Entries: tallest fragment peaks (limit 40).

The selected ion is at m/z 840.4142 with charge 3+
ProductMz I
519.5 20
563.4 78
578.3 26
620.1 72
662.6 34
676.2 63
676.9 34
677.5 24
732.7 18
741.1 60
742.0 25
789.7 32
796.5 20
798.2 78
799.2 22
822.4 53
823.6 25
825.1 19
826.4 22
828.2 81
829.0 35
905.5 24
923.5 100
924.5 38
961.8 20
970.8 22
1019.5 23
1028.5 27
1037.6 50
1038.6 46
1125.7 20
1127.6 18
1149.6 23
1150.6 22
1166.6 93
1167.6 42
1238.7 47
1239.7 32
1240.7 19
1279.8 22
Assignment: NHIWVFINCLIENPTFDSQTK (90%)
Modified residues: none
Calculated mass: 2518.2315 Da
Matched intensity: 36%
Backbone bonds with an ion: 7 of 20
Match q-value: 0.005
Precursor neutral mass: 2518.221 Da
Stretches of unproven order: N1-C9, T15-F16, D17-K21
Assigned peaks:
y9++: 519.5
y5+: 578.3
b11++: 677.5
y7+: 826.4
y8-H2O+: 905.5
y8+: 923.5
y8+ M+1: 924.5
y9-H2O+: 1019.5
y9+: 1037.6
y19-H2O++: 1125.7
b9+: 1127.6
y10-NH3+: 1149.6
y10+: 1166.6
y10+ M+1: 1167.6
y11+: 1279.8

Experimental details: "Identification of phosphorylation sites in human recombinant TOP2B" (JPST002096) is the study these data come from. Sample origin: Homo sapiens. Sample conditions: strain: HEK293 (protein source); material: recombinant deubiquitinated TOP2B protein, gel band; treatment: none (ERK storage buffer); method: nano C18 LC-MS/MS, LTQ-Orbitrap Velos Pro, CID top-10. Protease: trypsin. Fragmentation: CID. The fragment scans are low resolution (about ±0.5 m/z).